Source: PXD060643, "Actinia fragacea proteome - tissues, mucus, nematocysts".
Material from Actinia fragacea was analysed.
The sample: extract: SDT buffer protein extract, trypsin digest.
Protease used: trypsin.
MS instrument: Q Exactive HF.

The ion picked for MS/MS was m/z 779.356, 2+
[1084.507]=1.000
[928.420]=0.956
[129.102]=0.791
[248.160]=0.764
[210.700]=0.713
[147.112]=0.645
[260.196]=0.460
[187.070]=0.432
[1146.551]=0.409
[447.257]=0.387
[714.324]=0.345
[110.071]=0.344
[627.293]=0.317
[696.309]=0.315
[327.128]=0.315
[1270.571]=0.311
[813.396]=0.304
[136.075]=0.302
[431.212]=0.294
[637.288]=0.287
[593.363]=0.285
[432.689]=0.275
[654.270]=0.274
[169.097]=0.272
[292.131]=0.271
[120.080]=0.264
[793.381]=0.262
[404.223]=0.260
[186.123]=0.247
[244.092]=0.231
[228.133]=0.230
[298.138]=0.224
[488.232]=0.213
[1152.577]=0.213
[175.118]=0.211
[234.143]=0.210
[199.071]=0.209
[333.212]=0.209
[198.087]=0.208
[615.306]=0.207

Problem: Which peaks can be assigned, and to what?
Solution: 147.112: y1 | 248.160: y2 | 627.293: y5 | 714.324: y6 | 813.396: y7 | 928.420: y8 | 1084.507: y10 | 1270.571: y12 | 187.070: b2 | 129.102: y1-H2O | 696.309: y6-H2O | 327.128: b4-H2O | 244.092: GEG internal | 136.075: immonium Y

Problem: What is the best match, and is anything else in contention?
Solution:
1. EGTGEGVDVSSYETK | high, 90%

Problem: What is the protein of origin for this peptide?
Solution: Nucleoprotein TPR-like isoform X1 (LOC116308293, A0A6P8J3F4, Actinia tenebrosa), residues 549 to 563.